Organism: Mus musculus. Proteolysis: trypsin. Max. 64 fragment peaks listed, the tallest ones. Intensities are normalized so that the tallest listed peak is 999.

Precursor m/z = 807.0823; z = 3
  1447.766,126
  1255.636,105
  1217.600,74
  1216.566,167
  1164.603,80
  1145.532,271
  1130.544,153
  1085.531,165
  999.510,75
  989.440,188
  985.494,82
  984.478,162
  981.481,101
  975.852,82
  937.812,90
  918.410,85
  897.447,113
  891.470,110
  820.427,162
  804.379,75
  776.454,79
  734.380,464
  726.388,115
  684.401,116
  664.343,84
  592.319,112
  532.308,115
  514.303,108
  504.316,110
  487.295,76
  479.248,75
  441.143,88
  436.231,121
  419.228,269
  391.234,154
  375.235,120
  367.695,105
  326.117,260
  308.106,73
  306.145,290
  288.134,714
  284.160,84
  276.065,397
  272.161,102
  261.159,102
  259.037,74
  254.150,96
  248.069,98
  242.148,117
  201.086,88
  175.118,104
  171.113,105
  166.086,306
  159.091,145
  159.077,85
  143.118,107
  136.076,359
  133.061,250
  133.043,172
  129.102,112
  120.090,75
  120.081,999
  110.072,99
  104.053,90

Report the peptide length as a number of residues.
Number of residues: 23.

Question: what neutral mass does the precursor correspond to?
Using (m/z − 1.00728) × 3, the mass is 2418.225 Da.

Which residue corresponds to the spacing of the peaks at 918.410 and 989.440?
They sit 71.030 apart, and that matches alanine (A) (residue mass 71.037).

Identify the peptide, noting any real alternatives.
GTFLLGLAETSLAGVANHLLDC(cam)F, 99%

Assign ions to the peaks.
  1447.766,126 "n/a"
  1255.636,105 "n/a"
  1217.600,74 "n/a"
  1216.566,167 "y11"
  1164.603,80 "n/a"
  1145.532,271 "y10"
  1130.544,153 "n/a"
  1085.531,165 "n/a"
  999.510,75 "n/a"
  989.440,188 "y8"
  985.494,82 "n/a"
  984.478,162 "n/a"
  981.481,101 "n/a"
  975.852,82 "n/a"
  937.812,90 "n/a"
  918.410,85 "y7"
  897.447,113 "n/a"
  891.470,110 "n/a"
  820.427,162 "n/a"
  804.379,75 "y6"
  776.454,79 "n/a"
  734.380,464 "n/a"
  726.388,115 "n/a"
  684.401,116 "b7-18"
  664.343,84 "n/a"
  592.319,112 "n/a"
  532.308,115 "b5"
  514.303,108 "b5-18"
  504.316,110 "a5"
  487.295,76 "n/a"
  479.248,75 "n/a"
  441.143,88 "y3"
  436.231,121 "int ANHL"
  419.228,269 "b4"
  391.234,154 "a4"
  375.235,120 "n/a"
  367.695,105 "n/a"
  326.117,260 "y2"
  308.106,73 "y2-18"
  306.145,290 "b3"
  288.134,714 "b3-18"
  284.160,84 "n/a"
  276.065,397 "int DC(cam)"
  272.161,102 "int SLA"
  261.159,102 "int FL"
  259.037,74 "n/a"
  254.150,96 "int SLA-18"
  248.069,98 "int DC(cam)-28"
  242.148,117 "int GLA"
  201.086,88 "int AE"
  175.118,104 "n/a"
  171.113,105 "int LG"
  166.086,306 "y1"
  159.091,145 "n/a"
  159.077,85 "b2"
  143.118,107 "int LG-28"
  136.076,359 "n/a"
  133.061,250 "n/a"
  133.043,172 "imm. C(cam)"
  129.102,112 "n/a"
  120.090,75 "n/a"
  120.081,999 "imm. F"
  110.072,99 "imm. H"
  104.053,90 "n/a"

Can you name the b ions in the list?
b2, b3, b4 and b5.

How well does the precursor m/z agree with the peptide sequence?
The calculated m/z comes out at 807.0824, for an error of -0.1 ppm.